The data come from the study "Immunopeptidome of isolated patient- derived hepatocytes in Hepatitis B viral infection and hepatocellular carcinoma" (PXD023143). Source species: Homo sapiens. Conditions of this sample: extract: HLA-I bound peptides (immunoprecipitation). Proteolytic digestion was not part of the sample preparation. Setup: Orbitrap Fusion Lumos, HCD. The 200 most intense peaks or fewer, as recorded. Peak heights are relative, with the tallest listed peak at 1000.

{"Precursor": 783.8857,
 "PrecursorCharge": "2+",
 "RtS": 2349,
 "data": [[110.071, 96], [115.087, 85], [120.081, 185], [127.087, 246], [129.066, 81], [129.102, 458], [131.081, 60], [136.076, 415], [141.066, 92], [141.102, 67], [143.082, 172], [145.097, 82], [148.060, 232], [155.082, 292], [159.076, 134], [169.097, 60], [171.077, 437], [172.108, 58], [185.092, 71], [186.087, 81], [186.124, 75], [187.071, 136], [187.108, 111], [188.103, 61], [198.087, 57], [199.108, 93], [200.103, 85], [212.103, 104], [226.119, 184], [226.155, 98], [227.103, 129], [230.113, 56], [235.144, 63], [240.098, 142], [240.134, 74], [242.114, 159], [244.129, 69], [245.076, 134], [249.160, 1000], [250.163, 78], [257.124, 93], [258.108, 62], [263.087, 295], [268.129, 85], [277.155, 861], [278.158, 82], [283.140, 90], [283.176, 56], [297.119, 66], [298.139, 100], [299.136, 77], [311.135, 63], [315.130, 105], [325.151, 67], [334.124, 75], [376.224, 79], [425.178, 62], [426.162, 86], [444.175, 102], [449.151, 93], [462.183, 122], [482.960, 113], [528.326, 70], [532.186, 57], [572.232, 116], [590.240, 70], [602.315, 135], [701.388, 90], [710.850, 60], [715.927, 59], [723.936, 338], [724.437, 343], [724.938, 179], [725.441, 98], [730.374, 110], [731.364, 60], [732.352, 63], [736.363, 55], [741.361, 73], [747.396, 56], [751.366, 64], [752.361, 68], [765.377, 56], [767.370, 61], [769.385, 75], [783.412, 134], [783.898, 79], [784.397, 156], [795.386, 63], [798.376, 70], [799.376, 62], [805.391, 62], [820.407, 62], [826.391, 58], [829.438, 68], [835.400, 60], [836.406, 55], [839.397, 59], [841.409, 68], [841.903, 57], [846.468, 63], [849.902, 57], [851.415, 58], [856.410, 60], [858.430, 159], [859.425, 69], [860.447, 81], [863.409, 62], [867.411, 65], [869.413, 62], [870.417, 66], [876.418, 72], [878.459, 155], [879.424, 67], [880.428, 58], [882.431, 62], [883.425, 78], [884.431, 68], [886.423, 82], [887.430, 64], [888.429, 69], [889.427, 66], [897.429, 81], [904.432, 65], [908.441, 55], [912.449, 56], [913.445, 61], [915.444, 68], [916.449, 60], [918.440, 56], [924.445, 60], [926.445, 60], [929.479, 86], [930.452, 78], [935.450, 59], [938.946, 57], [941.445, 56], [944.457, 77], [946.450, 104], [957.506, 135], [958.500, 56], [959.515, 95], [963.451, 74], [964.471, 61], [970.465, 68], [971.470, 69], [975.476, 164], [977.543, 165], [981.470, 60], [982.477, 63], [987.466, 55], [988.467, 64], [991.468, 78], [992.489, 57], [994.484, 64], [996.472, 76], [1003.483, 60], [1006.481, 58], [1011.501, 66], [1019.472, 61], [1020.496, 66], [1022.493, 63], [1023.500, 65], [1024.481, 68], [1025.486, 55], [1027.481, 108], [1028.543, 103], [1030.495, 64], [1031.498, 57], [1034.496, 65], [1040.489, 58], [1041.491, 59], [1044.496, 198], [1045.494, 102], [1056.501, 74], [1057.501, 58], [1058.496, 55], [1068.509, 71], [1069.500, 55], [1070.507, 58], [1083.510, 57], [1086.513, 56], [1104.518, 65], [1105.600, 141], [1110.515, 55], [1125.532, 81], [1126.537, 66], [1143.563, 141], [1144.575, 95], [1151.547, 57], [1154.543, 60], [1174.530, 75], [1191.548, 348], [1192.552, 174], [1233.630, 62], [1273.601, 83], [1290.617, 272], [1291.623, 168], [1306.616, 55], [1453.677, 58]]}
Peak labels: 148.06 y1 +E, 263.09 y2 +D, 334.12 y3 +A, 462.18 y4 +Q, 590.24 y5 +Q, 975.48 y9, 1104.52 y10 +E, 1191.55 y11 +S, 1290.62 y12 +V, 1453.68 y13 +Y, 277.16 b2 +IY, 376.22 b3 +V, 878.46 b8, 245.08 y2-H2O, 444.18 y4-H2O, 572.23 y5-H2O, 1086.51 y10-H2O, 1174.53 y11-NH3, 1273.60 y12-NH3, 860.45 b8-H2O, 959.52 b9-H2O, 249.16 a2, 315.13 internal-QAD, 136.08 imm Y, 250.16 a2 isotope, 278.16 b2 isotope, 1192.55 y11 isotope, 1291.62 y12 isotope
Likeliest peptide: IYVSEKGTVQQADE
Match confidence: 99%
Lower-ranked matches: none found
Chemical formula: C67H107N17O26
Theoretical neutral mass: 1565.7573 Da
Explained intensity: 27%
Cleavages seen: 11 of 13
Organism: Homo sapiens
Precursor neutral mass: 1565.757 Da